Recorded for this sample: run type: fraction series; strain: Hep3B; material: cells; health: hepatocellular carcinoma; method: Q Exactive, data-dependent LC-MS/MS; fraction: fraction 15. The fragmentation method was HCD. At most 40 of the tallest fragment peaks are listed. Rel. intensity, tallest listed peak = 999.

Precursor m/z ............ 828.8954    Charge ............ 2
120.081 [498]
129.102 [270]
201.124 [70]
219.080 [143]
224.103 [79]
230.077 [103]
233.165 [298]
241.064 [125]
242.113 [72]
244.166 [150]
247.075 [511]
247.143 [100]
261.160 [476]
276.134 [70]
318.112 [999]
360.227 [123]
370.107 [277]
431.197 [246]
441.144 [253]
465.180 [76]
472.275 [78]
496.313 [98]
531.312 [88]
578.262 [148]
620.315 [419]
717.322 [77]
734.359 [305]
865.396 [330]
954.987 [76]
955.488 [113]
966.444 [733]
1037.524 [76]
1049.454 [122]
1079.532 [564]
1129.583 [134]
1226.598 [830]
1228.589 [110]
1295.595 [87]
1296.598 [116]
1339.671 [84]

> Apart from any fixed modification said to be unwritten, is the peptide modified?
Modifications to report: none.

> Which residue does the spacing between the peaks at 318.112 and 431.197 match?
Peak-to-peak difference 113.085; matches leucine or isoleucine (L/I), residue mass 113.084.

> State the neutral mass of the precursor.
Computed: 1655.776 Da. Method: (m/z − 1.00728) × 2.

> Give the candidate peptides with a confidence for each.
DMAIFITMNPGYAGR (prob. 99%)

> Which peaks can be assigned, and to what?
620.315 (y6); 734.359 (y7); 865.396 (y8); 966.444 (y9); 1079.532 (y10); 1226.598 (y11); 1339.671 (y12); 247.075 (b2); 318.112 (b3); 431.197 (b4); 578.262 (b5); 219.080 (a2); 233.165 (internal IF-CO); 261.160 (internal IF); 120.081 (imm(F))

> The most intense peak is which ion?
m/z 318.112 is due to b3, that is, the first 3 residues (DMA), charge 1+.